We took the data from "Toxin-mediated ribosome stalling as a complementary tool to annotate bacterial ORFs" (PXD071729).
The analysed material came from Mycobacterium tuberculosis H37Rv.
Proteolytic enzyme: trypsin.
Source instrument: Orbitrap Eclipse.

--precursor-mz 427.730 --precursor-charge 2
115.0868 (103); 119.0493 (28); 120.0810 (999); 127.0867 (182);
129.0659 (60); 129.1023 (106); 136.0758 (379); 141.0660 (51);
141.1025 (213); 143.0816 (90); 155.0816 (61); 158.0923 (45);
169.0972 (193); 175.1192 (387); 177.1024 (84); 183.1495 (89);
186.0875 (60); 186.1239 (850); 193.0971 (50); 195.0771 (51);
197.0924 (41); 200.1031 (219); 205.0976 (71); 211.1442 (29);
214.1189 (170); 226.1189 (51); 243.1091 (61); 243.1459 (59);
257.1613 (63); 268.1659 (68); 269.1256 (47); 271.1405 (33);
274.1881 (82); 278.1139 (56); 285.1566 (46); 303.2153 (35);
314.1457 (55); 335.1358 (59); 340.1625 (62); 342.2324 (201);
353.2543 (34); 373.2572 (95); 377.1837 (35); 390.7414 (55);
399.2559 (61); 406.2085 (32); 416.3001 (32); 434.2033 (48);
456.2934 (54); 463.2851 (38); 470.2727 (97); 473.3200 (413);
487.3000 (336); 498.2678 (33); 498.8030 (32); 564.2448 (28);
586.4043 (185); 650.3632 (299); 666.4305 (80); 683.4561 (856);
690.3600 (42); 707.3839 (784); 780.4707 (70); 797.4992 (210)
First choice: FGYNVVR
Est. probability: 99%
Chemical formula: C40H59N11O10
Calculated mass: 853.4446 Da
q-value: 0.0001
Protein match: Methionine aminopeptidase 2 (map, P9WK19)
Protein's organism: Mycobacterium tuberculosis
Neutral mass: 853.445 Da
Order taken from the database: none
Fragment matches:
120.0810: Imm-F
136.0758: Imm-Y
158.0923: y1-NH3
175.1192: y1
177.1024: a2
186.1239: int. NV-CO
205.0976: b2
214.1189: int. NV
257.1613: y2-NH3
274.1881: y2
278.1139: int. YN
335.1358: int. GYN
340.1625: a3
373.2572: y3
377.1837: int. YNV
434.2033: int. GYNV
470.2727: y4-NH3
487.3000: y4
564.2448: b5-NH3
650.3632: y5
690.3600: y6-NH3
707.3839: y6